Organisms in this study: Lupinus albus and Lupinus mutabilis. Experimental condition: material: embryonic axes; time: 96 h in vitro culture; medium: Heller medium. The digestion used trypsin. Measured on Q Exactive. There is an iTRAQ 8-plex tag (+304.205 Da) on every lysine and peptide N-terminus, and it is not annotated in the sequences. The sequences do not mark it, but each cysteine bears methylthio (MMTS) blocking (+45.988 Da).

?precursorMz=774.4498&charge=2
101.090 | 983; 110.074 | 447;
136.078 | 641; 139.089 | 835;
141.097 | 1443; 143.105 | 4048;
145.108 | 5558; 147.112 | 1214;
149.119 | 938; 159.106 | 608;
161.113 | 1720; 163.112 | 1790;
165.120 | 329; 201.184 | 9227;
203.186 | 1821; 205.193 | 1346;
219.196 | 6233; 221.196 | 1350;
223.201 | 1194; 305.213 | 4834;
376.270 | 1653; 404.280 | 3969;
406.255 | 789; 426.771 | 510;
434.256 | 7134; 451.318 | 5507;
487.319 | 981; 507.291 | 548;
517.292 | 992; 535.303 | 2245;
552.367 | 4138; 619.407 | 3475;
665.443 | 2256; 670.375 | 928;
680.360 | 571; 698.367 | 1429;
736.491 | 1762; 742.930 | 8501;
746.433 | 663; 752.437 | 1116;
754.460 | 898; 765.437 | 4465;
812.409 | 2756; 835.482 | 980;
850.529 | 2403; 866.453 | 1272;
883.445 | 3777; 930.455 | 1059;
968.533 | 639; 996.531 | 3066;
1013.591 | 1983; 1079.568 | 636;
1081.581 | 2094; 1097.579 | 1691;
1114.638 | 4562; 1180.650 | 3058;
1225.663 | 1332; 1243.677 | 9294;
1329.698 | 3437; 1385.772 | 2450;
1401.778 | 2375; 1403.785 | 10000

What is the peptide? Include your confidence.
{"ETYNAITK": 0.99}

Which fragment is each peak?
y1 = 451.32 | y2 = 552.37 | y3 = 665.44 | y4 = 736.49 | y5 = 850.53 | y6 = 1013.59 | y7 = 1114.64 | b1 = 434.26 | b2 = 535.30 | b3 = 698.37 | b4 = 812.41 | b5 = 883.45 | b6 = 996.53 | b7 = 1097.58 | b2-18 = 517.29 | b3-18 = 680.36 | b7-18 = 1079.57 | a3 = 670.38 | a6 = 968.53 | p-18^2+ = 765.44 | immonium Y = 136.08 | tag ion = 305.21

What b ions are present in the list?
b1, b2, b3, b4, b5, b6 and b7.

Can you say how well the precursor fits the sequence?
We calculate m/z 774.4481, so the error is +2.2 ppm.